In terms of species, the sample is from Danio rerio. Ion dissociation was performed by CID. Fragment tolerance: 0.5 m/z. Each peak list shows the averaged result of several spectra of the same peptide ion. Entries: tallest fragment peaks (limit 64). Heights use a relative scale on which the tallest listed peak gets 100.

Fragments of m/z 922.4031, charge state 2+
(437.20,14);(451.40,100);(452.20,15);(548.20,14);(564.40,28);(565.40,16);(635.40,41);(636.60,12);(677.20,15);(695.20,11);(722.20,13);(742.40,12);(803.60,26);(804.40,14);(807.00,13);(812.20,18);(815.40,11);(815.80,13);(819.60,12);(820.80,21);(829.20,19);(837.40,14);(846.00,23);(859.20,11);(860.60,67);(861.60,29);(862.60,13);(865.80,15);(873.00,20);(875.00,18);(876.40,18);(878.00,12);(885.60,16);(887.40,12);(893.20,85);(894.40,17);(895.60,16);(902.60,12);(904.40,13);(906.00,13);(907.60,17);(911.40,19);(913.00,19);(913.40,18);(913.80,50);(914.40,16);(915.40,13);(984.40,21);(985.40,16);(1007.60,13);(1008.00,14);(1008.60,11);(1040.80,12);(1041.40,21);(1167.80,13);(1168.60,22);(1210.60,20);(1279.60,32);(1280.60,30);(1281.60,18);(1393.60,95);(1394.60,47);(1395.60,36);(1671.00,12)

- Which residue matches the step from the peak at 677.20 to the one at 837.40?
  A gap of 160.20 fits cysteine (C) with carbamidomethylation, residue mass 160.03.

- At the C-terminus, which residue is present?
  R, that is, arginine.

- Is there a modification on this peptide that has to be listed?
  Yes, it is modified: acetylation on the N-terminus, oxidation on M5 and carbamidomethylation on C7.

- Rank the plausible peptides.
  [+42.0106]-GDGEM[+15.9949]EC[+57.0215]FGPAAIYLR (confidence 0.99)

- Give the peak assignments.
  451.40 y3; 452.20 y3 iso1; 548.20 b5; 564.40 y4; 635.40 y5; 636.60 y5 iso1; 677.20 b6; 803.60 y7; 804.40 y7 iso1; 815.40 y14²⁺; 837.40 b7; 860.60 y8; 861.60 y8 iso1; 873.00 y15²⁺; 913.80 precursor-H2O²⁺; 984.40 b8; 985.40 b8 iso1; 1007.60 y9; 1041.40 b9; 1167.80 y10; 1393.60 b13; 1394.60 b13 iso1